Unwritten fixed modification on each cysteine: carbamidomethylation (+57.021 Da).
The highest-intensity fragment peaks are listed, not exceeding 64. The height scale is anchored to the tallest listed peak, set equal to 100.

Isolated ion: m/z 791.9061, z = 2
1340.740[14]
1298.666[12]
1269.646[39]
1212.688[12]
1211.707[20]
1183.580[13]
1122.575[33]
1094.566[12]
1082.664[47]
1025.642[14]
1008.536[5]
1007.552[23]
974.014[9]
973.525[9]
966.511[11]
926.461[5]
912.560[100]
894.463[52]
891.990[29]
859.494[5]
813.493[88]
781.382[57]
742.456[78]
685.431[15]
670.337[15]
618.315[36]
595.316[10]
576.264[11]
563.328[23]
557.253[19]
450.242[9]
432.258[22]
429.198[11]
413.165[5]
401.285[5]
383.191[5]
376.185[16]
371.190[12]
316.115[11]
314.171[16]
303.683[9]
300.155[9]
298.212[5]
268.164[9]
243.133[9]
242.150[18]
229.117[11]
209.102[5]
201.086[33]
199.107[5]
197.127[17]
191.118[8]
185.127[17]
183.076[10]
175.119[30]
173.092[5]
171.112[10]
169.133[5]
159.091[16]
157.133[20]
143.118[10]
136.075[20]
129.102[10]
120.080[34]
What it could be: {"EAIFDILYGEGISR": 0.99}
Modifications: none; Precursor error: -3.9 ppm; Backbone bonds with an ion: 9 of 13; Measured neutral mass: 1581.798 Da
Fragment ions: 175.119 [y(1)], 432.258 [y(4)], 618.315 [y(6)], 781.382 [y(7)], 894.463 [y(8)], 1007.552 [y(9)], 1122.575 [y(10)], 1269.646 [y(11)], 201.086 [b(2)], 314.171 [b(3)], 576.264 [b(5)], 183.076 [b(2)-18], 173.092 [a(2)], 300.155 [internal EGI], 376.185 [internal IFD], 120.080 [immonium F], 136.075 [immonium Y]

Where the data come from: Organism: Burkholderia sp. H5.7(2011). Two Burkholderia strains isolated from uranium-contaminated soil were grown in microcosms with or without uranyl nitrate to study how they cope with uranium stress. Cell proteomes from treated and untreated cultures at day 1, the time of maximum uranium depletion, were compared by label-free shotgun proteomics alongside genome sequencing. Sample conditions: strain: SRS-46; genome: SAMN08567954; material: cells; treatment: uranyl nitrate; dose: 1000 µM uranium; time: 1 day; medium: 4 M medium with 0.04% yeast extract. The proteins had been digested by trypsin. Source instrument: Q Exactive.